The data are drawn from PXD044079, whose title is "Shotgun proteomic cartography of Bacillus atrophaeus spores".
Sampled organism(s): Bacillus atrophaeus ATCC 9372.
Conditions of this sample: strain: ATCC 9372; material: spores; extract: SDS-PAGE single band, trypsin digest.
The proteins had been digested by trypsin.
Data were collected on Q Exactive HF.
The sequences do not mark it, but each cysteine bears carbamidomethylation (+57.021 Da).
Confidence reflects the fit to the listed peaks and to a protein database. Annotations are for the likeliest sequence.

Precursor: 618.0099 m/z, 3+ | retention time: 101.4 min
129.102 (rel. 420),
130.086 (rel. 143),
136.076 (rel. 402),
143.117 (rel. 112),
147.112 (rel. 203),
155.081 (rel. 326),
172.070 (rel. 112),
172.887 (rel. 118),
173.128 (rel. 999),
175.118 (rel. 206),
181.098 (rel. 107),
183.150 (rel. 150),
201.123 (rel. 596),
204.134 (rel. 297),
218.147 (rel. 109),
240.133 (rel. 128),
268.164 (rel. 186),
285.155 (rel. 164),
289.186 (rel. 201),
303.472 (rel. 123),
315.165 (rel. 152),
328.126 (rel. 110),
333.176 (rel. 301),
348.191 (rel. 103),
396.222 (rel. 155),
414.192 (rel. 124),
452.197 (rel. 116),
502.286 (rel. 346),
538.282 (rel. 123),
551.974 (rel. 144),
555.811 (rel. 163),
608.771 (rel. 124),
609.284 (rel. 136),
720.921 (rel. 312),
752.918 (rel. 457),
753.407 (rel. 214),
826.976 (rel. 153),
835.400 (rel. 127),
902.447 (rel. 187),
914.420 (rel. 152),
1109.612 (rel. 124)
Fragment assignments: 147.112 = y1, 218.147 = y2, 289.186 = y3, 1109.612 = y11, 752.918 = y15++, 201.123 = b2, 348.191 = b3, 129.102 = y1-H2O, 130.086 = y1-NH3, 720.921 = y15-CH4SO++, 173.128 = a2, 268.164 = PGI internal, 396.222 = PGIQ internal
Putative peptide: SIFPGIQGGPLM(ox)HVIAAK (confidence 0.90)
Precursor error: +0.1 ppm; Explained intensity: 45%; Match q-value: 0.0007; Protein's organism: Bacillus atrophaeus; Residues the ladder does not order: S1-I2, P4-Q7, G8-I15